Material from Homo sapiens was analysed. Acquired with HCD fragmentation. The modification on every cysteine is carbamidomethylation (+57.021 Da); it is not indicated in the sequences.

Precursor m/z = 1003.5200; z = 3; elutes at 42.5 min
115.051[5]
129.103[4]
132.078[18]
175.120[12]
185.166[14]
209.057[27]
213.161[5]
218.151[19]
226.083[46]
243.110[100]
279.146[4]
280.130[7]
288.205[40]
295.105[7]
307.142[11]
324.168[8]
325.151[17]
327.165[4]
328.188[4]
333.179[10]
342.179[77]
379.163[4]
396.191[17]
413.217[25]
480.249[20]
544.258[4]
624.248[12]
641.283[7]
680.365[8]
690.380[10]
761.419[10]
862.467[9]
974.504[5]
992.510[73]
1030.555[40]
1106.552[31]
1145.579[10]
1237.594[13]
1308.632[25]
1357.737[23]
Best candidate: (+43.01)-YSSLLSPMSVNAVMKVIDPATATSVDLR - 90%
Modifications: carbamylation on the N-terminus
Chemical formula: C130H218N34O43S2
Theoretical neutral mass: 3007.5358 Da
Bond coverage: 8 of 27
From protein: T-complex protein 1 subunit delta (CCT4, P50991)
Residues: 179-206
Peak annotations: y1 (175.120), y2 (288.205), y6 (690.380), y7 (761.419), y8 (862.467), y10 (1030.555), y11 (1145.579), y13 (1357.737)